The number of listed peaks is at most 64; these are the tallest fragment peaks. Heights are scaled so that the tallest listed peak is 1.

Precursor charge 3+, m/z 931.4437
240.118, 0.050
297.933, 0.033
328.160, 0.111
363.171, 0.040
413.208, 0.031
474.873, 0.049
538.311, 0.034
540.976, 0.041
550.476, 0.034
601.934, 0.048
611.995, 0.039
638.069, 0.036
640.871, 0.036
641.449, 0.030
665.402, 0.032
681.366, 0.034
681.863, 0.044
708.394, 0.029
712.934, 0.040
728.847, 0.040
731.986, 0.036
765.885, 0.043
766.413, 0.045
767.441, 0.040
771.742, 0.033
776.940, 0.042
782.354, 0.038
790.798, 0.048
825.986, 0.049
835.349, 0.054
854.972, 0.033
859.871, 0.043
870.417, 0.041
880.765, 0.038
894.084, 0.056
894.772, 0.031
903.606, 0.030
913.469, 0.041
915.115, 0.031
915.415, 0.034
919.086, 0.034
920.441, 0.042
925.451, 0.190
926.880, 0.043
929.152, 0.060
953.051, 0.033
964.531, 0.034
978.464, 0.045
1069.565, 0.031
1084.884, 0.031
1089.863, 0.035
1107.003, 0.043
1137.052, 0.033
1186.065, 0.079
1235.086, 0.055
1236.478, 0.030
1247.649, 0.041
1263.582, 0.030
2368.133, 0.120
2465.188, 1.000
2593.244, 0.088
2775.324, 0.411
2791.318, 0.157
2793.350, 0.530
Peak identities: b3 328.160, precursor-H2O+++ 925.451, y23 2368.133, y24 2465.188, y25 2593.244
Likeliest peptide: QAQPPPVFAVSGLSEGPSEASDDLHEK
Confidence: uncertain

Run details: Taxonomy: Chlamydomonas reinhardtii. Experimental condition: material: purified mitochondria; extract: immunoprecipitation eluate. The digesting enzyme was trypsin. Mass spectrometer: Q Exactive.